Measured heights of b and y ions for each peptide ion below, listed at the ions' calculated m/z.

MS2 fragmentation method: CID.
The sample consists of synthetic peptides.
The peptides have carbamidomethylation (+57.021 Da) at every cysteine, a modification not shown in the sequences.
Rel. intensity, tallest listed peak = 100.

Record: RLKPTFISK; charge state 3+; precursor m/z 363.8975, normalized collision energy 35
147.113 17 y1
199.647 17 b3++
234.145 22 y2
248.174 26 b4++
270.192 22 b2
298.698 13 b5++
346.703 91 y6++
347.229 43 y3
372.232 13 b6++
398.287 100 b3
428.774 30 b7++
472.290 65 b8++
494.297 39 y4
495.340 13 b4
595.345 17 y5
596.388 9 b5
692.398 13 y6

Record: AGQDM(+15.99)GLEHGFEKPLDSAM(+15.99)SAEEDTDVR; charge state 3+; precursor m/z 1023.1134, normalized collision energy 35
490.262 12 y4
511.225 5 y9++
519.187 2 b5
580.245 5 b11++
584.743 3 y10++
605.289 7 y5
644.767 3 b12++
689.292 5 b7
708.814 7 b13++
721.291 2 y13++
734.332 13 y6
757.341 3 b14++
777.833 3 y14++
813.883 7 b15++
818.335 8 b8
826.359 20 y15++
863.374 13 y7
871.396 32 b16++
890.407 22 y16++
914.912 13 b17++
934.411 18 y8
950.431 10 b18++
954.928 3 y17++
955.394 17 b9
1012.415 5 b10
1056.973 10 y19++
1067.464 3 b20++
1102.983 5 b21++
1125.503 20 y20++
1159.484 8 b11
1167.504 7 b22++
1168.479 17 y10
1190.024 5 y21++
1232.026 5 b23++
1239.516 8 y11
1246.566 2 y22++
1275.077 12 y23++
1288.526 30 b12
1289.539 47 b24++
1326.548 37 y12
1348.594 10 y24++
1397.576 100 b26++
1406.108 3 y25++
1416.621 20 b13
1441.575 10 y13
1447.111 7 b27++
1554.659 3 y14
1651.712 10 y15
1741.785 3 b16

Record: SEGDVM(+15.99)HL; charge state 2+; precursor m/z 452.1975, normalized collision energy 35
132.102 1 y1
217.082 39 b2
269.161 3 y2
274.103 3 b3
344.160 2 y6++
386.650 17 b7++
389.130 6 b4
408.681 2 y7++
416.196 9 y3
488.199 3 b5
515.265 10 y4
630.292 5 y5
635.234 1 b6
687.313 100 y6
772.293 4 b7

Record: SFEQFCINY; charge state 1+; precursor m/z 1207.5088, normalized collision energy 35
409.208 1 y3
492.209 3 b4
569.239 19 y4
639.277 22 b5
716.307 15 y5
799.308 31 b6
844.366 12 y6
912.392 100 b7
973.408 14 y7
1026.435 66 b8

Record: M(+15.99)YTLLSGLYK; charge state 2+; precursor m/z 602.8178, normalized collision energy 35
284.160 4 y5++
310.176 12 y2
311.106 60 b2
412.154 21 b3
423.260 2 y3
480.282 23 y4
525.238 8 b4
567.314 58 y5
638.322 15 b5
680.398 52 y6
725.354 6 b6
793.482 54 y7
894.529 100 y8
895.459 50 b8
1057.593 8 y9
1058.523 8 b9

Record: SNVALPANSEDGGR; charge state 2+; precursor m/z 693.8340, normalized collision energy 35
301.151 5 b3
372.188 7 b4
451.702 1 y9++
485.272 32 b5
508.244 2 y10++
582.325 1 b6
593.297 4 y12++
620.263 2 y6
653.362 1 b7
734.306 2 y7
805.344 1 y8
902.396 100 y9
1015.480 11 y10
1086.517 8 y11

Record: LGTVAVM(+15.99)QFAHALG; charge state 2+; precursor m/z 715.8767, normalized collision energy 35
371.229 1 b4
397.219 3 y4
442.266 2 b5
468.257 2 y5
541.334 2 b6
586.300 10 b11++
615.325 4 y6
621.819 100 b12++
630.824 2 y12++
659.335 2 y13++
678.361 63 b13++
688.370 3 b7
743.383 2 y7
816.428 2 b8
890.419 9 y8
963.497 1 b9
989.487 7 y9
1034.534 2 b10
1060.524 9 y10
1242.630 3 b12

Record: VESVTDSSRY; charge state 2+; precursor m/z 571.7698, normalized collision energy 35
182.081 6 y1
229.118 4 b2
316.150 1 b3
415.219 5 b4
425.214 5 y3
457.714 5 y8++
481.233 100 b9++
512.246 5 y4
627.273 5 y5
631.293 1 b6
728.321 16 y6
827.389 2 y7
914.421 14 y8
961.458 12 b9